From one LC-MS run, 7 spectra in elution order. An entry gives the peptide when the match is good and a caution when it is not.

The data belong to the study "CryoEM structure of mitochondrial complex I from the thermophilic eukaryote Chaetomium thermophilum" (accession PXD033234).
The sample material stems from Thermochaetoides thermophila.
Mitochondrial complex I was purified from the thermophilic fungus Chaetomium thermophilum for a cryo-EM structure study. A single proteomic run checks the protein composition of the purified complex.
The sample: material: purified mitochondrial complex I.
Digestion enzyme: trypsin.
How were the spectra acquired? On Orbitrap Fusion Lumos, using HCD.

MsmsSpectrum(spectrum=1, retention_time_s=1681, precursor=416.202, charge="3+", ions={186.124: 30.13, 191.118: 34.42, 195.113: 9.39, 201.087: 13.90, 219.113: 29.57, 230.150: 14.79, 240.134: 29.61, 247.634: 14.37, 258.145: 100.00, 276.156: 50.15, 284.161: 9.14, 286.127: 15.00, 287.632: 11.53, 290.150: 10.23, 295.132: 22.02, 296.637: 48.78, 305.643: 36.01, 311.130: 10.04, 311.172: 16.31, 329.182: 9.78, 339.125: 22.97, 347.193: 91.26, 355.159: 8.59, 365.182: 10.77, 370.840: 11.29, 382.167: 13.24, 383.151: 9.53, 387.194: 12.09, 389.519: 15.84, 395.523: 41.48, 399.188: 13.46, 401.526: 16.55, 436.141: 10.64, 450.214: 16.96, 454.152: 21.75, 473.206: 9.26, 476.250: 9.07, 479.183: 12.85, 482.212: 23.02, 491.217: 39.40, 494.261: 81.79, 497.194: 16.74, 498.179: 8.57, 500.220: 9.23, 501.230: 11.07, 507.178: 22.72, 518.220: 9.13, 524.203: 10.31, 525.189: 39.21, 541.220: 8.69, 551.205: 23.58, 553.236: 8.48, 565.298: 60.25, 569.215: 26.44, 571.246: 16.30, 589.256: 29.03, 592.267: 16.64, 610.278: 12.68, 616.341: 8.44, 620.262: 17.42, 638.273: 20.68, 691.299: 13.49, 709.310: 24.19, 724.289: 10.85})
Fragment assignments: {"b2": 230.150, "y4 2+": 247.634, "y2-H2O": 258.145, "y2": 276.156, "internal AFA": 290.150, "y3-H2O": 329.182, "y3": 347.193, "a3": 355.159, "b3": 383.151, "y4-H2O": 476.250, "y4": 494.261, "b4": 498.179, "y9-H2O 2+": 500.220, "a5": 541.220, "b5-H2O": 551.205, "y5": 565.298, "b5": 569.215}
Putative IDs:
#1 TKEDAIAFAEK and an aluminium ion in place of three protons (+23.958 Da), position not fixed by the fragments | 90%

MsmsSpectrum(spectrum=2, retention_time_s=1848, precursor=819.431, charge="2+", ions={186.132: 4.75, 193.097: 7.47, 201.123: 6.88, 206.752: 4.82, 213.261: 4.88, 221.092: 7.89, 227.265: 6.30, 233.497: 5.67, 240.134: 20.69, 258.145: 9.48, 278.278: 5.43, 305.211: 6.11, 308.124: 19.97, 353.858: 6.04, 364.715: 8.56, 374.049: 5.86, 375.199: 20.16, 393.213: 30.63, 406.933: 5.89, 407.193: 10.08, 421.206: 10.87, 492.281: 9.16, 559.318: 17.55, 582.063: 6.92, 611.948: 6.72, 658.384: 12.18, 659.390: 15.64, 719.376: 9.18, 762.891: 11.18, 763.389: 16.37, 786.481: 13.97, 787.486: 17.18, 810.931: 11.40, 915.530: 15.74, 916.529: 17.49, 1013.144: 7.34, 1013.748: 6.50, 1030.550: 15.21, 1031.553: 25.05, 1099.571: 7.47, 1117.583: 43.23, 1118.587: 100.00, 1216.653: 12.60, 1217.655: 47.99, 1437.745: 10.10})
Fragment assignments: {"b2": 201.123, "b3-H2O": 240.134, "b3": 258.145, "internal SGY": 308.124, "y3": 375.199, "a4": 393.213, "internal SGYV": 407.193, "b4": 421.206, "y5": 559.318, "y6": 658.384, "y6 isotope": 659.390, "y7": 786.481, "y7 isotope": 787.486, "y8": 915.530, "y8 isotope": 916.529, "y9": 1030.550, "y9 isotope": 1031.553, "y10-H2O": 1099.571, "y10": 1117.583, "y10 isotope": 1118.587, "y11": 1216.653, "y11 isotope": 1217.655}
Putative IDs:
#1 LSGYVSDEKVAIAER isolated at M+1 | 99%

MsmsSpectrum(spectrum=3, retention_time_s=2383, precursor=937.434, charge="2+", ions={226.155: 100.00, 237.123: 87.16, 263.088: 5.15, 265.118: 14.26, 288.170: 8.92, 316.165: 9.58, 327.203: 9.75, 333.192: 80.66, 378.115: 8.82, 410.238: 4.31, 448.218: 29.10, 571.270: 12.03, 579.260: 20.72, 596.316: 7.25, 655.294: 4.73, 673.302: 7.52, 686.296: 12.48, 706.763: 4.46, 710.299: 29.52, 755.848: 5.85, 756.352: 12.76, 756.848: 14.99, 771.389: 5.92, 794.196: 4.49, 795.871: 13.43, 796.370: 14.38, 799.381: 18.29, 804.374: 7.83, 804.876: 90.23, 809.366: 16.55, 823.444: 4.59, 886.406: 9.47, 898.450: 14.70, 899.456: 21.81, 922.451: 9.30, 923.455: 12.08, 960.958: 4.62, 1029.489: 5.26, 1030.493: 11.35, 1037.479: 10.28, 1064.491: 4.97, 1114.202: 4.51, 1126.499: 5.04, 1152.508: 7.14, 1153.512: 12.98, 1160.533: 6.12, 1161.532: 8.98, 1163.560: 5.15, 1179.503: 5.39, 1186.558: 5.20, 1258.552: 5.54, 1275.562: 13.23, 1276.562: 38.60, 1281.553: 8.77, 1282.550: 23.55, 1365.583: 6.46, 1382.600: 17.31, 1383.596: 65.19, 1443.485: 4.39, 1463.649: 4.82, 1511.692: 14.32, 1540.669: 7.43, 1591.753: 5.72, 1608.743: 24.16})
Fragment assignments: {"a2": 237.123, "b2": 265.118, "y2-NH3": 316.165, "internal PKT": 327.203, "y2": 333.192, "internal MMD": 378.115, "y3": 448.218, "internal PKTED": 571.270, "y4": 579.260, "internal PKTEDD": 686.296, "y5": 710.299, "y12 2+": 755.848, "y12 2+ isotope": 756.352, "y12 2+ 2nd isotope": 756.848, "y13 2+": 804.374, "y13 2+ isotope": 804.876, "y6": 809.366, "y7": 922.451, "y7 isotope": 923.455, "y8": 1037.479, "y9": 1152.508, "y9 isotope": 1153.512, "y10": 1281.553, "y10 isotope": 1282.550, "y11": 1382.600, "y11 isotope": 1383.596}
Putative IDs:
#1 TYPKTEDDIVMMDWK isolated at M+2 | 99%

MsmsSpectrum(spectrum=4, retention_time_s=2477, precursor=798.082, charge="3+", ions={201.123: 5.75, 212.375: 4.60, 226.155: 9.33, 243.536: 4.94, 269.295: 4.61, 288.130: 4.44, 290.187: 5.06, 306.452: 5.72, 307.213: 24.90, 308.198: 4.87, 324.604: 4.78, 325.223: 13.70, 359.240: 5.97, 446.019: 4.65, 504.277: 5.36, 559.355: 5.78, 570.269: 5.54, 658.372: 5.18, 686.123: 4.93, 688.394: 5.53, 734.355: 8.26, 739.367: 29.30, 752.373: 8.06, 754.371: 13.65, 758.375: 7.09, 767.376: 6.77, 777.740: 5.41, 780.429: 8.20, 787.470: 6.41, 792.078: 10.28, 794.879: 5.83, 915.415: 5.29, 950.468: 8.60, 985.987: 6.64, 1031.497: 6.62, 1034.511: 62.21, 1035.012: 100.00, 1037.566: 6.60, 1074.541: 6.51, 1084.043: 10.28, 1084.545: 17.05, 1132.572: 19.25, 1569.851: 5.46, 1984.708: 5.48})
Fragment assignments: {"internal SI": 201.123, "b2": 226.155, "b3-H2O": 307.213, "b3-NH3": 308.198, "b3": 325.223, "y3": 359.240, "y5": 559.355, "y6": 688.394, "y15-H2O 2+": 739.367, "y7": 787.470, "precursor-H2O 3+": 792.078, "b17-NH3 2+": 794.879, "y19 2+": 950.468, "y20 2+": 985.987, "y21 2+": 1034.511, "y21 2+ isotope": 1035.012, "y22 2+": 1084.043, "y22 2+ isotope": 1084.545, "y23 2+": 1132.572}
Putative IDs:
#1 KPVPATTTTTAGAVGDDVESILAR with a sodium ion in place of a proton (+21.982 Da) (unlocalised) | 40%

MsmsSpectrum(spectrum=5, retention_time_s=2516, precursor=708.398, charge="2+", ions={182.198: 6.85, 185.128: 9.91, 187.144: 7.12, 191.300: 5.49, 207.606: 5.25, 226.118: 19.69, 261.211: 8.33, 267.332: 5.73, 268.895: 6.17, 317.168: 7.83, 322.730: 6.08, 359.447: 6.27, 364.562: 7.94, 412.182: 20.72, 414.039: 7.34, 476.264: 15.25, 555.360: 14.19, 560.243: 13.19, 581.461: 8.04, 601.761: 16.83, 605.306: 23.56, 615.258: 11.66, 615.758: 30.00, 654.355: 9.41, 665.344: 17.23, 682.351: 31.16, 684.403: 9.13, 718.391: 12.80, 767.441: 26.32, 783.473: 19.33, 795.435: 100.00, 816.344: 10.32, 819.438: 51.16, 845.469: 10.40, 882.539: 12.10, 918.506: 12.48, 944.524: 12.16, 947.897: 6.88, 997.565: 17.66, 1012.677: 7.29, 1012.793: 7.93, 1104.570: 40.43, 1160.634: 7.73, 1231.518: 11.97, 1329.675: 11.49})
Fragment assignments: {"b2": 185.128, "y5": 555.360, "y6": 684.403, "y7": 783.473, "y8": 882.539, "y9": 997.565, "y10": 1160.634}
Putative IDs:
#1 LAAYDVVEPVALR | 90%

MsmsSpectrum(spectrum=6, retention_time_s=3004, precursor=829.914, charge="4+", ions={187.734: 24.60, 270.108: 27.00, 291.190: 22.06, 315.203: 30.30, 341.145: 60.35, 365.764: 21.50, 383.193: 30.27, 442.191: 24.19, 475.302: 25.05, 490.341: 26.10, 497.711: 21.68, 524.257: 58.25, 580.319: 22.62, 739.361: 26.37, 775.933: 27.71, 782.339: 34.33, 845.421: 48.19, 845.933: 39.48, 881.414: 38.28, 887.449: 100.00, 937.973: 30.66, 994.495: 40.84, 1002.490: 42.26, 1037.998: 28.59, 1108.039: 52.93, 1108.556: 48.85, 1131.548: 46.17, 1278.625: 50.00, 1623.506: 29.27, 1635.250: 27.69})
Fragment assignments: {"internal PGD": 270.108, "internal PDQ": 341.145, "internal PGDL": 383.193, "internal PDQT": 442.191, "y4": 524.257, "y6": 782.339, "y7": 881.414, "y15 2+": 887.449, "y16 2+": 937.973, "y8": 994.495, "y19 2+": 1108.039, "y9": 1131.548, "y10": 1278.625}
Putative IDs:
#1 IVLQGEADQFPDQTPGDLIFHLVEEPHDR isolated at M+1 | 90%

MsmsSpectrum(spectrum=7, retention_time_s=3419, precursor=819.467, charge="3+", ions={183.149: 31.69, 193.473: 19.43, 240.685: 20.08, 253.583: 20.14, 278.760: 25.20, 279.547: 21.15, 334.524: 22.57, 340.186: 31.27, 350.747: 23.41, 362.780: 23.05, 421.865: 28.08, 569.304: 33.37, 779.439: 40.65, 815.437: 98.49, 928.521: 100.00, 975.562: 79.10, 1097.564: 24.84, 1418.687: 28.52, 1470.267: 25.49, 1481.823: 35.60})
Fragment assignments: {"internal PIE": 340.186, "b5": 569.304, "b7": 779.439, "y8": 815.437, "y9": 928.521, "b9": 975.562, "y14": 1481.823}
Putative IDs:
#1 SRLPDPLPVPIETLIANAAALER | 60%